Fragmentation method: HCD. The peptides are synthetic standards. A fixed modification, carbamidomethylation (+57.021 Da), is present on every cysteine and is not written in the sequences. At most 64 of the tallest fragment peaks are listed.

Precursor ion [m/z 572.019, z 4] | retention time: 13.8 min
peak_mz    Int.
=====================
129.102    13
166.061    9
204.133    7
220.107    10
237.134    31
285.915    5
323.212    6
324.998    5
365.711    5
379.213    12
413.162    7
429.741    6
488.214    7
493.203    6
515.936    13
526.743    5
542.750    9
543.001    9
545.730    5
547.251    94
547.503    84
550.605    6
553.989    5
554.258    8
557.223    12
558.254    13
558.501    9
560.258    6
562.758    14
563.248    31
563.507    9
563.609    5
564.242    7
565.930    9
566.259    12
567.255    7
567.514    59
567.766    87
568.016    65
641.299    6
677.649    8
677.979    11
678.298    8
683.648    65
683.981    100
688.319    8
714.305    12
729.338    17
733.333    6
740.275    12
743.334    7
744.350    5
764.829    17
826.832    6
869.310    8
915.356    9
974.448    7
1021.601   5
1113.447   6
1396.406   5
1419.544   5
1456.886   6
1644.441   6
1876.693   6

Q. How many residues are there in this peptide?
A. The peptide has 19 residues.

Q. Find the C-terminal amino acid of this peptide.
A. K, that is, lysine.

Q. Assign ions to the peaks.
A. 129.102 = y1-18; 204.133 = y2; 237.134 = b2; 379.213 = b6^2; 429.741 = b7^2; 493.203 = y4; 515.936 = b13^3; 547.251 = y18^4; 547.503 = y18^4 M+1; 557.223 = y9^2; 567.514 = parent-18^4; 567.766 = parent-17^4; 568.016 = parent-17^4 M+1; 641.299 = b16^3; 683.648 = y17^3; 683.981 = y17^3 M+1; 714.305 = y12^2; 729.338 = y18^3; 740.275 = y6; 764.829 = y13^2; 869.310 = y7; 1113.447 = y9

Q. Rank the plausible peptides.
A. VHQRVHTGEKPFECSECGK
ID confidence: 99%